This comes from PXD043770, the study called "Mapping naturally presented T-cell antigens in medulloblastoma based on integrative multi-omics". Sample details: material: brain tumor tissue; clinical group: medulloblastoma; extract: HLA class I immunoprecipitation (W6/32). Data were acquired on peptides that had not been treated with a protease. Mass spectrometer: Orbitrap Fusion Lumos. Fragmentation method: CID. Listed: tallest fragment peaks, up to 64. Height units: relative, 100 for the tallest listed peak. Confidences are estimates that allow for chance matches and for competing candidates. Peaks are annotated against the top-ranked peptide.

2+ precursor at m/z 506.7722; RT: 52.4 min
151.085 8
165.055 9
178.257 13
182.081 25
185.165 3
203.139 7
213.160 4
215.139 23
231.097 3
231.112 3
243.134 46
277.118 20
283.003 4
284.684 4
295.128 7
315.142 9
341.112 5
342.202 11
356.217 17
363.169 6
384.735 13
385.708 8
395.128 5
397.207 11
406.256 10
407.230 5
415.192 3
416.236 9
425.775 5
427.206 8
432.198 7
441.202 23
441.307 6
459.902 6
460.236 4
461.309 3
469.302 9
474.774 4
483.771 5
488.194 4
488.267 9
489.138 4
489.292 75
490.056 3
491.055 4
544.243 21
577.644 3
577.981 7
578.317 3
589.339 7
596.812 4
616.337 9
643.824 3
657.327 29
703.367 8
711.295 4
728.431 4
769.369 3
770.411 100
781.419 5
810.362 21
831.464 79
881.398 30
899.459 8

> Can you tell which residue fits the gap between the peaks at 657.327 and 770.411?
Between the peaks lies a gap of 113.084, matching leucine or isoleucine (L/I), for which the residue mass is 113.084.

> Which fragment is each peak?
- y(1), 182.081
- y(3), 397.207
- y(4), 544.243
- y(5), 657.327
- y(6), 770.411
- y(6)++, 385.708
- y(7), 899.459
- b(2), 243.134
- b(3), 356.217
- b(4), 469.302
- b(5), 616.337
- b(6), 703.367
- b(7), 831.464
- b(7)++, 416.236
- b(7)-H2O++, 407.230
- a(2), 215.139
- a(4), 441.307
- parent-CH4SO++, 474.774
- int. M[+15.9949]SK, 363.169

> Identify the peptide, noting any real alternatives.
LELIM[+15.9949]SKY
Posterior probability: 99%
Not ruled out: n/a